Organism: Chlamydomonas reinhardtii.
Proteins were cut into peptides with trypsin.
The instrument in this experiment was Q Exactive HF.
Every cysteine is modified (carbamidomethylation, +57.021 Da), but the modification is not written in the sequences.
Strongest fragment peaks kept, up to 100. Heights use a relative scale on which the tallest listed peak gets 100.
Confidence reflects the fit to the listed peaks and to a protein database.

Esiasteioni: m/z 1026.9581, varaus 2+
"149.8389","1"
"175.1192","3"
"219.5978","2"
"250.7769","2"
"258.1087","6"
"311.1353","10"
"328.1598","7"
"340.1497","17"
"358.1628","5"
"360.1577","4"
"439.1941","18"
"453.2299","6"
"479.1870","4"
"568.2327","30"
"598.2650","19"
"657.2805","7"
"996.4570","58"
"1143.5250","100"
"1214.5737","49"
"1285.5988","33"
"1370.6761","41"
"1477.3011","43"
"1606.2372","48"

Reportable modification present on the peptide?
Yes. What should be reported: cyclisation to pyroglutamate on the N-terminus.

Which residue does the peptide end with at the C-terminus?
Arginine, symbol R.

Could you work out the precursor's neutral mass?
2051.902 Da, obtained as 2 × (m/z − 1.00728).

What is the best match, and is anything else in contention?
[-17.0265]-QAQQEAEAAFGNGAVYMER, confident

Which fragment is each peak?
1143.5250 -> y10+ | 996.4570 -> y9+ | 1214.5737 -> y11+ | 1285.5988 -> y12+ | 568.2327 -> b5+ | 598.2650 -> y4+ | 439.1941 -> b4+ | 311.1353 -> b3+ | 328.1598 -> int AQQ | 258.1087 -> int QE | 175.1192 -> y1+

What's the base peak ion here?
The peak at m/z 1143.5250 comes from y10+, that is, the last 10 residues (FGNGAVYMER), charge 1+.